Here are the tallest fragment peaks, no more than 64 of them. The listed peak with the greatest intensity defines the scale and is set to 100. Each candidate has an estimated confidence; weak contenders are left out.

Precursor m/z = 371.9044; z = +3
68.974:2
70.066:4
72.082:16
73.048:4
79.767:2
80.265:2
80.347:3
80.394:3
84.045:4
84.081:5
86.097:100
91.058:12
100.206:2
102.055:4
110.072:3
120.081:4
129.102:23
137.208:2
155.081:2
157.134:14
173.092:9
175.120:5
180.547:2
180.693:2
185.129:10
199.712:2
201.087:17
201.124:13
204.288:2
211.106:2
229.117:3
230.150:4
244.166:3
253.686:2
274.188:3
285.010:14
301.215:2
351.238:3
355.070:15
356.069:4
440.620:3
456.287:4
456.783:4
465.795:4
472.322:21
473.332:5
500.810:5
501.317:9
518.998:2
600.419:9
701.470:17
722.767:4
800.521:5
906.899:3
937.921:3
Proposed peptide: LAEVTKVVVR (confidence 99%)
PTMs: none
Chemical formula: C50H92N14O14
Explained intensity: 65%
Backbone bonds with an ion: 8 of 9
Precursor neutral mass: 1112.691 Da
Ions assigned: 72.08 V immonium | 84.05 E-H2O immonium | 84.08 K-NH3 immonium | 86.10 L/I immonium | 102.06 E immonium | 157.13 a2 | 173.09 internal AE-CO | 175.12 y1 | 185.13 b2 | 201.09 internal AE | 201.12 internal VT | 211.11 internal EV-H2O | 229.12 internal EV | 230.15 internal TK | 274.19 y2 | 351.24 y6^2 | 456.29 y8-H2O^2 | 456.78 y8-NH3^2 | 472.32 y4 | 500.81 y9^2 | 600.42 y5 | 701.47 y6 | 800.52 y7

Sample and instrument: Sample: Homo sapiens. Cleavage enzyme: trypsin. The spectra were recorded with HCD fragmentation.